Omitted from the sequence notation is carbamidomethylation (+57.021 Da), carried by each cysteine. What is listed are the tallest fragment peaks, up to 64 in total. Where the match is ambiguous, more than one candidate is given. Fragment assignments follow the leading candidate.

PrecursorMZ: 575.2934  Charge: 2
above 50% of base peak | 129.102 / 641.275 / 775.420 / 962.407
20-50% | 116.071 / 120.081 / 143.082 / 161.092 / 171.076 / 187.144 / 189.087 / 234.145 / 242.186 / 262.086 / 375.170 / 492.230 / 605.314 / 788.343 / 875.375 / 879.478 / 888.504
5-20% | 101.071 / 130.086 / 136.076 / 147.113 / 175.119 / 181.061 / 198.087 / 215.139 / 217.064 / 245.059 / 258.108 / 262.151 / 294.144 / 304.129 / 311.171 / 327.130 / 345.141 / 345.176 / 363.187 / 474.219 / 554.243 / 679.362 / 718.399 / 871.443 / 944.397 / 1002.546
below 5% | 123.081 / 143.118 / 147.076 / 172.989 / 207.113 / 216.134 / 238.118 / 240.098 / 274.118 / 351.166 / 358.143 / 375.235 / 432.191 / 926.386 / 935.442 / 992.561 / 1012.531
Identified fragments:
  129.102 y1-H2O+
  130.086 y1-NH3+
  147.113 y1+
  198.087 b2-CH4SO+
  216.134 y2-H2O+
  234.145 y2+
  245.059 b2-NH3+
  262.086 b2+
  311.171 b3-CH4SO+
  345.176 y3-H2O+
  358.143 b3-NH3+
  363.187 y3+
  375.170 b3+
  432.191 b4+
  474.219 y4-H2O+
  492.230 y4+
  605.314 y5+
  718.399 y6+
  775.420 y7+
  888.504 y8+
  1002.546 y9+
Ranked matches:
#1 M[Oxidation]NLGLIEESK (prob. 99%)
PTMs: oxidation on M1
Elemental formula: C48H84N12O18S
Precursor error: -2.2 ppm
Share of listed intensity explained: 34%
Neutral mass: 1148.572 Da
Specificity: one end was not made by the enzyme
Residues whose order the peaks leave open: none

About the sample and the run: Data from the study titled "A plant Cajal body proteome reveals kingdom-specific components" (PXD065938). Taxon: Nicotiana benthamiana. The peptides come from proteins digested with trypsin. Processing: isotope clusters collapsed and converted to charge 1; other peaks left as measured.